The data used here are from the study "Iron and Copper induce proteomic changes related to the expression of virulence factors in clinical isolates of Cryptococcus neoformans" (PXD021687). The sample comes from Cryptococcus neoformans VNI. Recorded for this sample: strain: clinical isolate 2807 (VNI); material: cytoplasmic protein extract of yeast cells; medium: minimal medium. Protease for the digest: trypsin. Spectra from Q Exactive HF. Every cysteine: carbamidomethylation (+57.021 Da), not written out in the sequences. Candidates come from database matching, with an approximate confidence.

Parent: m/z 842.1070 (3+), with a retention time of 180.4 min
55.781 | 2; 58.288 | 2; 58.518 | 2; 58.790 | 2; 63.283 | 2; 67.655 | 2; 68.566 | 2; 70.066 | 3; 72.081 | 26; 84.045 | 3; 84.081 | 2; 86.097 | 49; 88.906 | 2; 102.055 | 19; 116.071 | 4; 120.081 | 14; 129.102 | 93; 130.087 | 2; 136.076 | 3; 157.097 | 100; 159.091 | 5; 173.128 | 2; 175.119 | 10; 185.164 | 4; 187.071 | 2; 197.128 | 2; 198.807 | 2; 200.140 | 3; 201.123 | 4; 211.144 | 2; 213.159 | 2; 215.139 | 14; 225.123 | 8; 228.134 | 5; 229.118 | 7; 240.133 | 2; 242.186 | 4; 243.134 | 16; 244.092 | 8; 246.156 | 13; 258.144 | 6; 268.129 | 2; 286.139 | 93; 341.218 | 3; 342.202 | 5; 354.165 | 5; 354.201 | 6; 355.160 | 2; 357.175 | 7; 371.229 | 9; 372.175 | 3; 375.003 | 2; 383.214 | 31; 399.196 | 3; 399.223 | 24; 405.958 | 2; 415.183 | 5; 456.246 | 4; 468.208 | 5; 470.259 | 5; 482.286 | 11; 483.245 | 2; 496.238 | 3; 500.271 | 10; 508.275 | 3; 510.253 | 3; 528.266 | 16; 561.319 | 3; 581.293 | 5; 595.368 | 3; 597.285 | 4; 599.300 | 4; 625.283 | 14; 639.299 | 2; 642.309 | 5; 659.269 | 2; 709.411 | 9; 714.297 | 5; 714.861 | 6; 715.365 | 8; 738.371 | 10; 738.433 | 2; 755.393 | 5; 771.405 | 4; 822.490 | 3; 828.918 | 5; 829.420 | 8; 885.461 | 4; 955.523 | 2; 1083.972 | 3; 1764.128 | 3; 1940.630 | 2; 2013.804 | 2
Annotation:
y1	175.119
y2	246.156
y3	383.214
y4	482.286
y5	595.368
y6	709.411
y7	822.490
y12++	714.861
y13++	771.405
y14++	828.918
y15++	885.461
b2	157.097
b3	286.139
b4	399.223
b5	528.266
b6	642.309
b7	755.393
b3-H2O	268.129
b5-H2O	510.253
b6-NH3	625.283
b7-NH3	738.371
a2	129.102
a3	258.144
a4	371.229
a5	500.271
internal LS-CO	173.128
internal LV-CO	185.164
internal NL-CO	200.140
internal LS	201.123
internal LV	213.159
internal EL-CO	215.139
internal EL-H2O	225.123
internal NL	228.134
internal VE	229.118
internal EL	243.134
internal EN	244.092
internal NLL	341.218
internal VEL	342.202
internal ELE-H2O	354.165
internal LEN	357.175
internal ELE	372.175
internal NLLD	456.246
internal LENL	470.259
immonium V	72.081
immonium E-H2O	84.045
immonium L/I	86.097
immonium E	102.055
immonium F	120.081
y12++ isotope	715.365
y14++ isotope	829.420
Interpretation: GVELENLLDLSNEEFINLVHAR (0.99)
Mods: none | Chemical formula: C111H178N30O37 | Monoisotopic mass: 2523.2969 Da | Precursor error: +0.9 ppm | Matched intensity: 86% | Cleavages seen: 16 of 21 | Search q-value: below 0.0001 | From protein: Small subunit ribosomal protein S15 (CNAG_06633, J9VNW6) | Precursor neutral mass: 2523.299 Da